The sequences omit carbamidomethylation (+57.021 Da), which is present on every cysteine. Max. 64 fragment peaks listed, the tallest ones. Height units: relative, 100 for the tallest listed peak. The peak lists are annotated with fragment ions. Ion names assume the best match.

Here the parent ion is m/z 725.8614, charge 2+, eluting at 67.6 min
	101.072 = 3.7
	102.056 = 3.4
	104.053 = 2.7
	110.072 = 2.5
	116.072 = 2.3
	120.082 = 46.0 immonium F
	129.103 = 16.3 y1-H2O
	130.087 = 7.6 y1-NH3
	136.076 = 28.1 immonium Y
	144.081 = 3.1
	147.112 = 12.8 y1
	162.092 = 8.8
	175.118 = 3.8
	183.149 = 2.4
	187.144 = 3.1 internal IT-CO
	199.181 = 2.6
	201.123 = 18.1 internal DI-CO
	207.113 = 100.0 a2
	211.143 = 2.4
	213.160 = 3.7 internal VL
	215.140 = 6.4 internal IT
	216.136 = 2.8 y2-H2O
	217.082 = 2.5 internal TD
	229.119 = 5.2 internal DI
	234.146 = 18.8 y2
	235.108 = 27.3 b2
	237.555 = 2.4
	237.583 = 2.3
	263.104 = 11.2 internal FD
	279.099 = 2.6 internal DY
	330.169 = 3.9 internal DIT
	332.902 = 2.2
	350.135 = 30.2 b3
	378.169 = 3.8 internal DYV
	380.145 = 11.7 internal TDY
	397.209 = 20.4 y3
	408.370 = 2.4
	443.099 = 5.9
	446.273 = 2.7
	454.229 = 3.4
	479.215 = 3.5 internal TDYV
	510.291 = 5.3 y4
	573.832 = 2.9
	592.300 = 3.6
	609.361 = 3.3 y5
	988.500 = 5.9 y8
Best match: SFDITDYVLYSK 99%
Mass error: +3.8 ppm
Bond coverage: 8 of 11
Protein: Beta-galactosidase (lacZ, A0A0B7GXG2)
Position in protein: 106-117
Termini: one end was not made by the enzyme
Order not fixed by the main ion series: S1-F2, T5-Y7

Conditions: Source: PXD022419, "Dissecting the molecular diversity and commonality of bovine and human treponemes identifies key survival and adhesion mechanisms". Sample conditions: material: cell pellet. Proteins were proteolysed with trypsin. For these measurements the instrument was Q Exactive.